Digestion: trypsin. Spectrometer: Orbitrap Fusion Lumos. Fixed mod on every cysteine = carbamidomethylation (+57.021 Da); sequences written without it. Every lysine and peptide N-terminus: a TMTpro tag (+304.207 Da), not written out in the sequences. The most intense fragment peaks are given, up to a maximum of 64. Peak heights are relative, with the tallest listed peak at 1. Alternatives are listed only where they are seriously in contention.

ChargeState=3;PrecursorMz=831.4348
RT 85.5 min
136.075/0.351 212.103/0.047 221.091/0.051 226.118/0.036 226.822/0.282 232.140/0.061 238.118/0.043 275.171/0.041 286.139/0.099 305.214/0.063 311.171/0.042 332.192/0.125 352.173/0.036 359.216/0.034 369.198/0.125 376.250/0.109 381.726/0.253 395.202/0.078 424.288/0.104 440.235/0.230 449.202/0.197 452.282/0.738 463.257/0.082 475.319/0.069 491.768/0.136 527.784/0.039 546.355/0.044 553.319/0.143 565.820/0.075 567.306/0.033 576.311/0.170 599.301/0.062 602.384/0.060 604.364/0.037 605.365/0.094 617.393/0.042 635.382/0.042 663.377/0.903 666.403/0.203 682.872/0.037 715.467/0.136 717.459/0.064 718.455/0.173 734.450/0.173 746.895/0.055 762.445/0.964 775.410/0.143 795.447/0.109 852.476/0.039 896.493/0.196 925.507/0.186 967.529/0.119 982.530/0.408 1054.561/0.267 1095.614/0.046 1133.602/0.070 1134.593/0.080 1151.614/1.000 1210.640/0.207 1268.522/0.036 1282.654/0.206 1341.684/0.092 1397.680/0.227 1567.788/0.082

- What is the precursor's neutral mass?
  Neutral mass = 3 × (m/z − 1.00728) = 2491.283 Da.

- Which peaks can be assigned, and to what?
  232.140 is y2, 369.198 is y3, 440.235 is y4, 553.319 is y5, 666.403 is y6, 795.447 is y7, 896.493 is y8, 967.529 is y9, 1054.561 is y10, 527.784 is y10 2+, 1151.614 is y11, 576.311 is y11 2+, 1282.654 is y12, 1397.680 is y13, 1567.788 is y15, 452.282 is b1, 663.377 is b3, 762.445 is b4, 925.507 is b5, 982.530 is b6, 1095.614 is b7, 1210.640 is b8, 1341.684 is b9, 352.173 is y3-NH3, 1133.602 is y11-H2O, 1134.593 is y11-NH3, 567.306 is y11-H2O 2+, 424.288 is a1, 635.382 is a3, 734.450 is a4, 212.103 is internal PN, 221.091 is internal YG, 286.139 is internal GID, 311.171 is internal PNV, 449.202 is internal YGID, 599.301 is internal PSATEL, 136.075 is immonium Y, 305.214 is whole tag

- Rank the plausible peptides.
  FPNVYGIDMPSATELIAHGR
Conf.: confident, 99%

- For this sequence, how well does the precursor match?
  The expected m/z is 831.4357, making the error -1.1 ppm.

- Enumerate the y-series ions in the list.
  y2, y3, y4, y5, y6, y7, y8, y9, y10, y11, y12, y13 and y15.

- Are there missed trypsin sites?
  Missed sites: 0.

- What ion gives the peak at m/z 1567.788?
  m/z 1567.788, ion y15, the last 15 residues (GIDMPSATELIAHGR), charge 1+.